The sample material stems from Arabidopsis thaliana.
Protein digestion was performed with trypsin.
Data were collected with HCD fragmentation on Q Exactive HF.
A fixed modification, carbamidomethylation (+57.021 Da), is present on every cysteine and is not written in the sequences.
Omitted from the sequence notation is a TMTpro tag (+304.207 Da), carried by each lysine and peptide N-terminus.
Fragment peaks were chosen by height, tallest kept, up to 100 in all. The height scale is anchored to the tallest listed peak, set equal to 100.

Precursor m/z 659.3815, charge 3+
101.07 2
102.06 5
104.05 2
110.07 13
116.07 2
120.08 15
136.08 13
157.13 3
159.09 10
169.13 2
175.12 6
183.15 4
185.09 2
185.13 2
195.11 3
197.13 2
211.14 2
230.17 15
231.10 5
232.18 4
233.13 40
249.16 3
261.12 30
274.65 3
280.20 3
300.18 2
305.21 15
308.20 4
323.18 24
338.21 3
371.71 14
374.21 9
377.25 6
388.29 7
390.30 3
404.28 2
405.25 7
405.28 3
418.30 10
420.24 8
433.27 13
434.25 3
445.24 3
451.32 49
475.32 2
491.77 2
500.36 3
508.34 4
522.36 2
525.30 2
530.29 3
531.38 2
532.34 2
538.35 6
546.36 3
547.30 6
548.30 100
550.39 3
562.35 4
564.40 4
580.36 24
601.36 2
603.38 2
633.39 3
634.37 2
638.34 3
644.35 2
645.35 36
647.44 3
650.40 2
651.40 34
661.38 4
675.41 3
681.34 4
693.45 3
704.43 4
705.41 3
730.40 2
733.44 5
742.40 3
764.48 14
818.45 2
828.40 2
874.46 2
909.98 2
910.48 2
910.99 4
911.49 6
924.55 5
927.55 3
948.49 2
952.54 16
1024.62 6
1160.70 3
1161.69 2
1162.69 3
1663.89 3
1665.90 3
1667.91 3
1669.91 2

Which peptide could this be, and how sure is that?
QDPPPLPYLAEK
Est. probability: 99%

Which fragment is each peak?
{"548.30": "b(2)", "451.32": "y(1)", "233.13": "internal-PY-28", "645.35": "b(3)", "651.40": "y(3)", "261.12": "internal-PY", "580.36": "y(2)", "952.54": "b(6)", "305.21": "whole tag", "764.48": "y(4)", "136.08": "imm(Y)", "433.27": "b(1)", "374.21": "internal-LPY", "405.25": "internal-PPPL", "102.06": "imm(E)", "924.55": "a(6)", "562.35": "y(2)-18", "308.20": "internal-PPL", "183.15": "internal-PL-28", "530.29": "b(2)-18", "742.40": "b(4)", "633.39": "y(3)-18", "195.11": "internal-PP", "405.28": "a(1)", "445.24": "internal-PYLA", "157.13": "internal-LA-28", "634.37": "y(3)-17", "185.13": "internal-LA", "211.14": "internal-PL", "101.07": "imm(Q)"}